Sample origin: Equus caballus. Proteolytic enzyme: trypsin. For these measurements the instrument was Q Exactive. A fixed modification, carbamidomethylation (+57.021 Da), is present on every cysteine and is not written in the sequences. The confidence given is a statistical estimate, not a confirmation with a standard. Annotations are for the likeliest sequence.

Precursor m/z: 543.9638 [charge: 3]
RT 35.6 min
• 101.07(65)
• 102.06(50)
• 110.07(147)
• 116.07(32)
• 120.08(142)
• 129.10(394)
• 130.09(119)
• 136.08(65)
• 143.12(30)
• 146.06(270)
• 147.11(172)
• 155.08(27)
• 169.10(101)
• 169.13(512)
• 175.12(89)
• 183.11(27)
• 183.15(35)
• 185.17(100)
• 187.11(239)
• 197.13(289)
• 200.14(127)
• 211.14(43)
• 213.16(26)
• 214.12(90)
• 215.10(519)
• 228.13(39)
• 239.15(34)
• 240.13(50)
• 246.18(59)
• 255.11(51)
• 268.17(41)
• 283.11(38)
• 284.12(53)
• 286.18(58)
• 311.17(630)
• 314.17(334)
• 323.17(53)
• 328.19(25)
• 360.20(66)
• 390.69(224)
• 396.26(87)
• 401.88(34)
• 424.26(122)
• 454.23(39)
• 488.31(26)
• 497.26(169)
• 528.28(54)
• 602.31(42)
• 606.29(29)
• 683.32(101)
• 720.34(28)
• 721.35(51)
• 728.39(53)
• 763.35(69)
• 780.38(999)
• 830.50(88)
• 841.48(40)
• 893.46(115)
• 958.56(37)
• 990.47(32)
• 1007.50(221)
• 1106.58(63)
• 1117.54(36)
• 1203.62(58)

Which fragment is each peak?
175.12 y1, 360.20 y3, 497.26 y4, 683.32 y6, 780.38 y7, 390.69 y7++, 893.46 y8, 1007.50 y9, 1106.58 y10, 1203.62 y11, 602.31 y11++, 215.10 b2, 314.17 b3, 763.35 y7-NH3, 990.47 y9-NH3, 187.11 a2, 286.18 a3, 155.08 internal-PG, 169.13 internal-PV-CO, 183.15 internal-LP-CO, 185.17 internal-VL-CO, 197.13 internal-PV, 200.14 internal-NL-CO, 211.14 internal-LP, 213.16 internal-VL, 214.12 internal-VN, 228.13 internal-NL, 268.17 internal-LPG, 284.12 internal-PGE, 311.17 internal-PVN, 328.19 internal-DVL, 424.26 internal-LPVN, 101.07 immonium Q, 102.06 immonium E, 110.07 immonium H

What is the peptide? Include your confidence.
VDVLPVNLPGEHGQR
Estimated probability: 99%
Probably mixed in: KQSALAELVK/2 at m/z 543.83, with 147.11 y1, 246.18 y2, 488.31 y4, 728.39 b7, 830.50 y8, 841.48 b8, 958.56 y9